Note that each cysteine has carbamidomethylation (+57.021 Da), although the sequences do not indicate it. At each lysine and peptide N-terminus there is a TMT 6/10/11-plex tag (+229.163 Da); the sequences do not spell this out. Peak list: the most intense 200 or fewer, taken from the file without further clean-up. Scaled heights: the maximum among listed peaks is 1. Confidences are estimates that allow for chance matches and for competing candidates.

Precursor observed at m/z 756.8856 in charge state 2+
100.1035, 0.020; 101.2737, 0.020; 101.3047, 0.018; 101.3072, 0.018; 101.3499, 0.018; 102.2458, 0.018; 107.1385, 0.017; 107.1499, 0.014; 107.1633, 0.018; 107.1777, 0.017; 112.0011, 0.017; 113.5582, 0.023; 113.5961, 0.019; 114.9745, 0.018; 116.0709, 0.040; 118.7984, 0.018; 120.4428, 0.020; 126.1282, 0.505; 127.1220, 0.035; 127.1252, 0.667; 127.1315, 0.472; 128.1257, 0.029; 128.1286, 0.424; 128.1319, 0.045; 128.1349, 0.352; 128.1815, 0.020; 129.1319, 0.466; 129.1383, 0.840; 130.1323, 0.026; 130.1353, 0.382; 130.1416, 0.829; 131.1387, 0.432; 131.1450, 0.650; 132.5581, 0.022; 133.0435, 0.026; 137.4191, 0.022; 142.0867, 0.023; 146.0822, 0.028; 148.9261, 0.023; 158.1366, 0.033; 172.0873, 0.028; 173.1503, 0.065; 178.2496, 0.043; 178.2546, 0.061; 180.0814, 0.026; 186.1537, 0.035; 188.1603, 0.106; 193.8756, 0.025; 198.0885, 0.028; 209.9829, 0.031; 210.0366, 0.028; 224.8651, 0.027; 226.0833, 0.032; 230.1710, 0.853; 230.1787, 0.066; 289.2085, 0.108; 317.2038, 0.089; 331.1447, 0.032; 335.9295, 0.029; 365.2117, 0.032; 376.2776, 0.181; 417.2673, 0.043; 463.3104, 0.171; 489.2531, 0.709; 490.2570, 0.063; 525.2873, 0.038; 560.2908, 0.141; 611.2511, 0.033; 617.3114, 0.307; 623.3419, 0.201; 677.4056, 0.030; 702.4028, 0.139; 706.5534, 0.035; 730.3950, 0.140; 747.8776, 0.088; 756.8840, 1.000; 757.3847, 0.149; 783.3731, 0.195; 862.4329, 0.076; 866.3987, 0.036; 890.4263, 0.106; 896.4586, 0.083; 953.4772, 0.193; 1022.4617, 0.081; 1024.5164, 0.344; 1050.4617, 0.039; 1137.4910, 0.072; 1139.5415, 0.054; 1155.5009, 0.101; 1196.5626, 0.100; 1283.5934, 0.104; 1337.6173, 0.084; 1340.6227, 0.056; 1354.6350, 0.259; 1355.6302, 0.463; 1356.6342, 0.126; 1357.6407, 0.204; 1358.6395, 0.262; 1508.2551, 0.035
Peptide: SGDAGLCCSK, probability 99%
PTMs: only the fixed ones
Precursor error: +5.8 ppm
Backbone bonds with an ion: 9 of 9
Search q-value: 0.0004
Protein's organism: Desulfitobacterium hafniense
Measured neutral mass: 1511.757 Da
Order not shown by the fragments: none
Marked peaks: 126.1282 (tag reporter), 127.1220 (tag reporter), 127.1252 (tag reporter), 127.1315 (tag reporter), 128.1257 (tag reporter), 128.1286 (tag reporter), 128.1319 (tag reporter), 128.1349 (tag reporter), 129.1319 (tag reporter), 129.1383 (tag reporter), 130.1323 (tag reporter), 130.1353 (tag reporter), 130.1416 (tag reporter), 131.1387 (tag reporter), 131.1450 (tag reporter), 133.0435 (imm C(cam)), 230.1710 (cleaved tag), 289.2085 (a1), 317.2038 (b1), 331.1447 (GLC internal), 376.2776 (y1), 463.3104 (y2), 489.2531 (b3), 490.2570 (b3 13C), 560.2908 (b4), 617.3114 (b5), 623.3419 (y3), 702.4028 (a6), 730.3950 (b6), 747.8776 (precursor-H2O++), 756.8840 (precursor++), 757.3847 (precursor++ 13C), 783.3731 (y4), 862.4329 (a7), 890.4263 (b7), 896.4586 (y5), 953.4772 (y6), 1022.4617 (a8), 1024.5164 (y7), 1050.4617 (b8), 1137.4910 (b9), 1139.5415 (y8), 1196.5626 (y9)

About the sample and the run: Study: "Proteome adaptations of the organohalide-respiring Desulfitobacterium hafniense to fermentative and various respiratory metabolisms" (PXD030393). Derived from Desulfitobacterium hafniense DCB-2. Conditions of this sample: strain: DCB-2; material: cells; extract: OFF-Gel peptide fraction; fraction: 06. Proteolysis was carried out with trypsin. Measured on Orbitrap Fusion Lumos (HCD).